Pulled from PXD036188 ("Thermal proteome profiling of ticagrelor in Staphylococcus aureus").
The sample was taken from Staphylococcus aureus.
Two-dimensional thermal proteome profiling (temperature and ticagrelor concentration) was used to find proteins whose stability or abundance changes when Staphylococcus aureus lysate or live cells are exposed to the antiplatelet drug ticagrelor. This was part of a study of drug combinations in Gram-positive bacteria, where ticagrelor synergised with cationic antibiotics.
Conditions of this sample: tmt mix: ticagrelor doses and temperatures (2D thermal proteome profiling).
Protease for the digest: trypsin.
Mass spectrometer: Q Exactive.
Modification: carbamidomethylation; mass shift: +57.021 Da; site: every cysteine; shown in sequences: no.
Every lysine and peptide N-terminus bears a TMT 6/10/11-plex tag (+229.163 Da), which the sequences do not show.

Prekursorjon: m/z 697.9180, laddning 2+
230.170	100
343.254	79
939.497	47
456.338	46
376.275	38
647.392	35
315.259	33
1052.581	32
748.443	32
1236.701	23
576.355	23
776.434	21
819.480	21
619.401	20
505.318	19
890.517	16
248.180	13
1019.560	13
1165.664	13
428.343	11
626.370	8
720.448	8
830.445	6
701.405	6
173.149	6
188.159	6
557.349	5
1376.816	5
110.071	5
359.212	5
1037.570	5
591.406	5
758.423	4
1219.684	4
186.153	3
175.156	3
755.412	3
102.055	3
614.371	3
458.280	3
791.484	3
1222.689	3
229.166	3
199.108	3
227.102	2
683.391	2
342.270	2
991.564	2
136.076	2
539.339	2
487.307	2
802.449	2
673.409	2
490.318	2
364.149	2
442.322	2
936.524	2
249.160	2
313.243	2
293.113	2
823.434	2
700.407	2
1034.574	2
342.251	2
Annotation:
- 230.170: tag ion
- 343.254: b(1)
- 939.497: y(6)
- 456.338: b(2)
- 376.275: y(1)
- 647.392: y(4)
- 315.259: a(1)
- 1052.581: y(7)
- 748.443: b(4)
- 576.355: y(3)
- 776.434: y(5)
- 819.480: b(5)
- 619.401: b(3)
- 505.318: y(2)
- 890.517: b(6)
- 1019.560: b(7)
- 428.343: a(2)
- 720.448: a(4)
- 591.406: a(3)
- 758.423: y(5)-H2O
- 102.055: E immonium
- 791.484: a(5)
- 991.564: a(7)
- 136.076: Y immonium
- 487.307: y(2)-H2O
- 364.149: internal-YEA
- 293.113: internal-YE
- 1034.574: y(7)-H2O
Interpretation: LIYEAAEK
Est. probability: 0.99
PTMs: only the fixed ones
Formula: C59[13C]8H109N11[15N]2O18
Calculated mass: 1393.8223 Da
Error: -0.6 ppm
Matched intensity: 79%
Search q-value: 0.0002
Protein: O-acetyltransferase OatA (oatA, Q99R71)
Protein positions: 545-552
Species: Staphylococcus aureus
Order not shown by the fragments: none